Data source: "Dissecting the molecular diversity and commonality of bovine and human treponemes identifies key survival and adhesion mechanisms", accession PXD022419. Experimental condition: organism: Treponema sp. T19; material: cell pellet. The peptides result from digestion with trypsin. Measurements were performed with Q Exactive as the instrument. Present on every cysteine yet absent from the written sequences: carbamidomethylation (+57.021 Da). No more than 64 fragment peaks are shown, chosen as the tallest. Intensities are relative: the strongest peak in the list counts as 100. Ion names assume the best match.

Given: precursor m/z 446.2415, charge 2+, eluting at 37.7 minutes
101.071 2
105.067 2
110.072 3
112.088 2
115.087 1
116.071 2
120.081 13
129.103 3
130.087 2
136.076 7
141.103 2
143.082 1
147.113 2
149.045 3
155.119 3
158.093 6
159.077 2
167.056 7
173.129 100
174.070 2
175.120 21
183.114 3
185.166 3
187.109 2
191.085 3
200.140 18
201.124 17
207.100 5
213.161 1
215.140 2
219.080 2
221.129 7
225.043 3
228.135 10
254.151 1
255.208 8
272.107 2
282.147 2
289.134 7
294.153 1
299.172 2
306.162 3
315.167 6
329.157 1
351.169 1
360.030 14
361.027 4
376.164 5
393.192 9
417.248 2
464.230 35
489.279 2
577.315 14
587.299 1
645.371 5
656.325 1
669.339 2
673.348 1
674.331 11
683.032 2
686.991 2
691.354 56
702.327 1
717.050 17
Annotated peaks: 112.09 imm. R-NH3, 158.09 y1-NH3, 159.08 int AS, 173.13 a2, 175.12 y1, 183.11 b2-H2O, 191.09 int SM-CO, 200.14 int IN-CO, 201.12 b2, 219.08 int SM, 228.14 int IN, 289.13 y2-NH3, 299.17 int NIA, 306.16 y2, 315.17 b3, 376.16 y3-NH3, 393.19 y3, 464.23 y4, 577.32 y5, 673.35 y6-H2O, 674.33 y6-NH3, 691.35 y6
Peptide: SINIASMR (prob. 0.99)
Modified residues: none
Monoisotopic mass: 890.4644 Da
Explained intensity: 69%
Bonds covered: 6 of 7
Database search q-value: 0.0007
Protein match: Phospholipid/glycerol acyltransferase domain-containing protein (HMPREF9195_00819, A0AA87TFA3)
Precursor neutral mass: 890.468 Da
Order not shown by the fragments: S1-I2